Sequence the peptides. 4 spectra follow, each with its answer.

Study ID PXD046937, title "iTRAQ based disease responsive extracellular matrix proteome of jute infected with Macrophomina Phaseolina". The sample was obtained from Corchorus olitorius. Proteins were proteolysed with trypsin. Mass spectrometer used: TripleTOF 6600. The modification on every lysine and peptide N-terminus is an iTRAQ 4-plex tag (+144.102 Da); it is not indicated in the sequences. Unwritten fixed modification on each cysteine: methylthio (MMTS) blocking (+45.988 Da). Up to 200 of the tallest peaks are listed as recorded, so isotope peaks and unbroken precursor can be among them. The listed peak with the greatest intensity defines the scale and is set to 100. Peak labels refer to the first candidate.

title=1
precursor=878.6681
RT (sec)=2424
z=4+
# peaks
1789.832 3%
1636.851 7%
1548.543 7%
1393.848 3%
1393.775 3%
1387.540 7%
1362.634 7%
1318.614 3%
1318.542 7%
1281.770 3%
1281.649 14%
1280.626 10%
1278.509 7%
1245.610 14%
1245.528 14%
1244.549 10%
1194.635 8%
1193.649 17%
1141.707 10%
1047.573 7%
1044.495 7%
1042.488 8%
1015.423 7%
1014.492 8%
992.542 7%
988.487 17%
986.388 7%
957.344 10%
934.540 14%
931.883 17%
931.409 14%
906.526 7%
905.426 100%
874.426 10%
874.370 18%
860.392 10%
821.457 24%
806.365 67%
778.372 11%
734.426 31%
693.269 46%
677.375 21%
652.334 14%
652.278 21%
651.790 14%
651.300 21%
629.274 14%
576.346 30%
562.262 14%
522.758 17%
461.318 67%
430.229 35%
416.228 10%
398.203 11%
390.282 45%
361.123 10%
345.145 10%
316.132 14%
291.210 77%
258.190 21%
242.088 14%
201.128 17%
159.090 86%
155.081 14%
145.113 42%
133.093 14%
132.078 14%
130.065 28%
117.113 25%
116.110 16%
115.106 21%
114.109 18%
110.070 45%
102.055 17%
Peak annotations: 102.06 Imm-E, 110.07 Imm-H, 114.11 reporter ion, 115.11 reporter ion, 116.11 reporter ion, 117.11 reporter ion, 155.08 internal GP, 159.09 Imm-W, 258.19 b1, 291.21 y1, 390.28 y2, 461.32 y3, 576.35 y4, 651.30 b11^2+, 693.27 b5, 734.43 y6, 778.37 a6, 806.37 b6, 821.46 y7, 874.37 b15^2+, 874.43 y16-NH3^2+, 905.43 b7, 931.41 b16^2+, 934.54 y8, 1014.49 a8, 1042.49 b8, 1244.55 b10, 1280.63 y12
ID: IGDCNLVHSDGPYGENLAWSSGDLSGTDAVK
Certainty: confident
Close rivals: none found
Formula: C144[13C]6H231N39[15N]2O52S2
Cleavages seen: 17 of 30
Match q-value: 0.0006

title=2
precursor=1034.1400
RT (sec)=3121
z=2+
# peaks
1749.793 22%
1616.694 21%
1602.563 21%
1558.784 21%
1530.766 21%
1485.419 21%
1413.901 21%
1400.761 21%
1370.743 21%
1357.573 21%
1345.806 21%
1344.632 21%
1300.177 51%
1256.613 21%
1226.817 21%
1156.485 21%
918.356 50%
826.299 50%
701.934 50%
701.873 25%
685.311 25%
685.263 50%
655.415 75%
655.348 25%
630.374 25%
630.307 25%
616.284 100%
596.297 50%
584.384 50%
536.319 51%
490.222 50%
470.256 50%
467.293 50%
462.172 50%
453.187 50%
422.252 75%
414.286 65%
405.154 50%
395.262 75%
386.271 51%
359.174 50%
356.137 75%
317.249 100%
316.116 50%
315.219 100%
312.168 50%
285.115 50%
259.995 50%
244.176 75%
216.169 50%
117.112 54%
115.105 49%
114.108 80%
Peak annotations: 114.11 reporter ion, 115.11 reporter ion, 117.11 reporter ion, 244.18 b1, 315.22 b2, 414.29 b3, 422.25 y2, 584.38 b5, 655.42 b6
ID: VAVLGAAGGIGQPLALLMK
Certainty: fairly confident
Close rivals: none found
Formula: C89[13C]6H167N23[15N]2O23S
Cleavages seen: 6 of 18
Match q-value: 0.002

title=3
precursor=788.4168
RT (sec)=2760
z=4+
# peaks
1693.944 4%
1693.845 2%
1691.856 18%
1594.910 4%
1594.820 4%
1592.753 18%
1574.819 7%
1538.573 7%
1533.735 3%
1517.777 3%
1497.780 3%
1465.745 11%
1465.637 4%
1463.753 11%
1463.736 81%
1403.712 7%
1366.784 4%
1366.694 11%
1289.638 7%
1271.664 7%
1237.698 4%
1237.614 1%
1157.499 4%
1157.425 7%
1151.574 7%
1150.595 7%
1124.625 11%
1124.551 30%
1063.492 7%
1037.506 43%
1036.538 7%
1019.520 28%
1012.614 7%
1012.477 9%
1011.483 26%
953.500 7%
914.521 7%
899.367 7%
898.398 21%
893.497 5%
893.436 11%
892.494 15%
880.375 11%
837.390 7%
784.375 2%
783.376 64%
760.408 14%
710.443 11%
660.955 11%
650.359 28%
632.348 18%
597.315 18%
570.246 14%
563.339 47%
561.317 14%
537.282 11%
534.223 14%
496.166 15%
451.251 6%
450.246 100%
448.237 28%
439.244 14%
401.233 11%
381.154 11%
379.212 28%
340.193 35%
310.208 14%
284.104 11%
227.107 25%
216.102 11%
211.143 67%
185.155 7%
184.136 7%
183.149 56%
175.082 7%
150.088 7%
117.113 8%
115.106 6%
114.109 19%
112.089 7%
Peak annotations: 114.11 reporter ion, 115.11 reporter ion, 117.11 reporter ion, 183.15 internal PI-CO, 211.14 internal PI, 379.21 b2, 381.15 internal GEHG, 450.25 b3, 451.25 b3 M+1, 563.34 b4, 597.32 y5, 632.35 b5-H2O, 650.36 b5, 760.41 b6-H2O, 783.38 y7, 784.38 y7 M+1, 880.38 y8-H2O, 893.44 b7, 898.40 y8, 1011.48 y9, 1012.48 y9 M+1, 1037.51 b9, 1124.55 y10, 1150.60 b10, 1366.69 y12, 1463.75 y13, 1691.86 y15
ID: YAAISQDSGLVPIVEPEILLDGEHGIDR
Certainty: confident
Close rivals: none found
Formula: C137[13C]3H224N35[15N]O46
Cleavages seen: 15 of 27
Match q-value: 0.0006

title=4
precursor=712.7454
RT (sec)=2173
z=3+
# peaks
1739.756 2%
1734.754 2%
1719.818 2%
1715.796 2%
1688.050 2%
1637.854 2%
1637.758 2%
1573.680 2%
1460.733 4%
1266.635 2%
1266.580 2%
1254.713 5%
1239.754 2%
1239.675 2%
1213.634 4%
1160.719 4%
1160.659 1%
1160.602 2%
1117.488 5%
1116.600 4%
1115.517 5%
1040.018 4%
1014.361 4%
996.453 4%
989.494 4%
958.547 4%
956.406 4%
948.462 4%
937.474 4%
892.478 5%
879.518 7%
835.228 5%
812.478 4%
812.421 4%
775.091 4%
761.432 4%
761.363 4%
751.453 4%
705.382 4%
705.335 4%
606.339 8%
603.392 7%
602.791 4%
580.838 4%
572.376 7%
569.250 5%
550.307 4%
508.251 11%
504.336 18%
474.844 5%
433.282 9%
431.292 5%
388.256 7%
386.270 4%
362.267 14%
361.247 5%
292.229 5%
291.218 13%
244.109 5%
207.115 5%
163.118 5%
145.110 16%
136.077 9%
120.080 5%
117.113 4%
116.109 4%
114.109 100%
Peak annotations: 114.11 reporter ion, 116.11 reporter ion, 117.11 reporter ion, 136.08 Imm-Y, 145.11 intact tag, 291.22 y1, 433.28 y3, 504.34 y4, 508.25 b3, 580.84 y10^2+, 603.39 y5, 879.52 b5, 958.55 b6-H2O, 1160.66 y10
ID: YAEVKPALQNMVAAAK
Certainty: fairly confident
Close rivals: none found
Formula: C88[13C]9H162N23[15N]3O25S
Cleavages seen: 7 of 15
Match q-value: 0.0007